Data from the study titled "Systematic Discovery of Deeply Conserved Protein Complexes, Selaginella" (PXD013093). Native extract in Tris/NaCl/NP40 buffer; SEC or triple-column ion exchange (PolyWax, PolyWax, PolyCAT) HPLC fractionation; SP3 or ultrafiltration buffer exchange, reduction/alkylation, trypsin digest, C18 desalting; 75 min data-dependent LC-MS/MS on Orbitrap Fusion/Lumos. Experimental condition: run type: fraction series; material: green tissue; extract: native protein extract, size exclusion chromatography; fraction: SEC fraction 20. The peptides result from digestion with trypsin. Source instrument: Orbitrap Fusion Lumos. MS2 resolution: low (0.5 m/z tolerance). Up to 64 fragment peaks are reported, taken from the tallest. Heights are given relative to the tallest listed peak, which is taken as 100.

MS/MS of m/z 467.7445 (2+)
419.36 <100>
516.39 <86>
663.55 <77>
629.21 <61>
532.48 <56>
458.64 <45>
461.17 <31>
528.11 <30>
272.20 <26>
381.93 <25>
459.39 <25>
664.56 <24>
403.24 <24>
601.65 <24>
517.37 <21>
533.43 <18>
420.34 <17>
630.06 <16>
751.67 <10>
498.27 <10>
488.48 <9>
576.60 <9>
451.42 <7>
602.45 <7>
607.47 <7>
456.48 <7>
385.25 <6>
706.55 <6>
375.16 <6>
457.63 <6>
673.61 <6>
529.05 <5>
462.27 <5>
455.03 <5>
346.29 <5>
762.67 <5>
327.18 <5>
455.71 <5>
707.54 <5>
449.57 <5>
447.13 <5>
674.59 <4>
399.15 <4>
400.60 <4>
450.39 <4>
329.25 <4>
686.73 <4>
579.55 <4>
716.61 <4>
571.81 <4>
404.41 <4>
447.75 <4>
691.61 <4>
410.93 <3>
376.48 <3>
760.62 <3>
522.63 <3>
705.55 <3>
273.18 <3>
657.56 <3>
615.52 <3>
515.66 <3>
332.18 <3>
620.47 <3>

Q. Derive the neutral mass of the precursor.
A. 933.474 Da, calculated as (m/z − 1.00728) × 2.

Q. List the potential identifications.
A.
  GDVMIFPR | near certain

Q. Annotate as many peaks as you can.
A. 272.20 b3 or y2, 381.93 y6²⁺, 385.25 b4-H2O, 403.24 b4, 404.41 b4 isotope, 419.36 y3, 420.34 y3 isotope, 458.64 precursor-H2O²⁺, 498.27 b5-H2O, 516.39 b5, 517.37 b5 isotope, 532.48 y4, 533.43 y4 isotope, 663.55 y5, 664.56 y5 isotope

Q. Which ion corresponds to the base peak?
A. m/z 419.36 is identified as y3, representing the last 3 residues (FPR), charge 1+.

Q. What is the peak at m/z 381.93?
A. The ion y6²⁺ accounts for m/z 381.93: the last 6 residues (VMIFPR), charge 2+.

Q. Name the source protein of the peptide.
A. Cupin type-1 domain-containing protein (SELMODRAFT_446428, D8SRA4), residues 143 to 150 (shared; other genes: 8).

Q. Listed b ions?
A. b4 and b5.